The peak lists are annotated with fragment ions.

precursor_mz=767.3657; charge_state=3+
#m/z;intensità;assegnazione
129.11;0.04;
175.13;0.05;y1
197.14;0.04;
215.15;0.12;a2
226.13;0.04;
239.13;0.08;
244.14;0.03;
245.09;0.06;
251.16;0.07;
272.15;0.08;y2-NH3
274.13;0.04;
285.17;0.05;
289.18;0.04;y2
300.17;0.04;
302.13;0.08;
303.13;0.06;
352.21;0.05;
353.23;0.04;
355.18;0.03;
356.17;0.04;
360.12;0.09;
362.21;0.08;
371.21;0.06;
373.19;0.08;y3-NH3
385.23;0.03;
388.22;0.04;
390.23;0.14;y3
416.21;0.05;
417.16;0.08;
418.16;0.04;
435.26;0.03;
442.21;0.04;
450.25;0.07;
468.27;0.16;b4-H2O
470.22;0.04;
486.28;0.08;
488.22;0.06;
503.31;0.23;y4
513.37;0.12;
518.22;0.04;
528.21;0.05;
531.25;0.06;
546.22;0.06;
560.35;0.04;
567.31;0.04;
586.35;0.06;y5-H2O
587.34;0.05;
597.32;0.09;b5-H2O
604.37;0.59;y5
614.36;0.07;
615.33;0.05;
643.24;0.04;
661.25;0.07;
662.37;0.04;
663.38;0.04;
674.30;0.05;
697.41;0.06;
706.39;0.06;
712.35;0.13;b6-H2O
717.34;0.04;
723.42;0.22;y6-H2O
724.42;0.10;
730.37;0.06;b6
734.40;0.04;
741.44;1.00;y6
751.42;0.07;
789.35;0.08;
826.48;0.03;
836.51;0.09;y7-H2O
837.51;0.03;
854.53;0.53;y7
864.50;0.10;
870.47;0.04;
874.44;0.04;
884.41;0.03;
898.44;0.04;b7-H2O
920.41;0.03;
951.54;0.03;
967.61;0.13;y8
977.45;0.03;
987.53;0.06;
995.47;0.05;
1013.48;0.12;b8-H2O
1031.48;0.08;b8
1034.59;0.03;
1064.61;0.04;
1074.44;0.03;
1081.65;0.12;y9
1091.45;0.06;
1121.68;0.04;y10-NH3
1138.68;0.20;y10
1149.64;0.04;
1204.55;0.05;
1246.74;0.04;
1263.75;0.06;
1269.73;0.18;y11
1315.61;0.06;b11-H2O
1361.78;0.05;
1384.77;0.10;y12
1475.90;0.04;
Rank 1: ELKDEDWDMGNIIHTLTNR
Posterior probability: 0.99
Precursor error: -6.5 ppm | Intensity explained: 56% | Backbone bonds with an ion: 13 of 18 | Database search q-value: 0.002 | Source protein: 1,4-alpha-glucan branching enzyme (GBE1, A0A671V463) | Organism: Sparus aurata | Measured neutral mass: 2299.075 Da

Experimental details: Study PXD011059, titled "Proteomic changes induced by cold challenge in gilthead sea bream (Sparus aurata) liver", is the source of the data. The sample is from Sparus aurata. The study examines how liver protein abundance in juvenile gilthead sea bream changes when water temperature drops, mimicking winter conditions. Fish in recirculating aquaculture tanks were cooled from 18 °C to 11 °C over 4 weeks, then held at 11 °C for 4 more weeks. Livers were sampled at the start (t0), end of cooling (t1) and end of cold maintenance (t2), pooled in three pools of three fish per time point, and analysed by label-free shotgun proteomics with two technical replicates. Liver lysed in urea/thiourea/CHAPS buffer with TissueLyser; filter-aided sample preparation (reduction, alkylation, trypsin); nanoLC (NanoAcquity) coupled to Q-TOF Ultima MS/MS; Sequest-HT in Proteome Discoverer; label-free quantification. Sample conditions: material: liver (pool of three fish); time: t2 (end of 4-week cold maintenance at 11 °C); medium: experimental feed formulation; setting: recirculating aquaculture system tanks; extract: urea/thiourea/CHAPS protein extract, filter-aided tryptic digest. Protease for the digest: trypsin. The measurements were made on Q-Tof Ultima. Expect fragment mass errors of up to 0.5 m/z.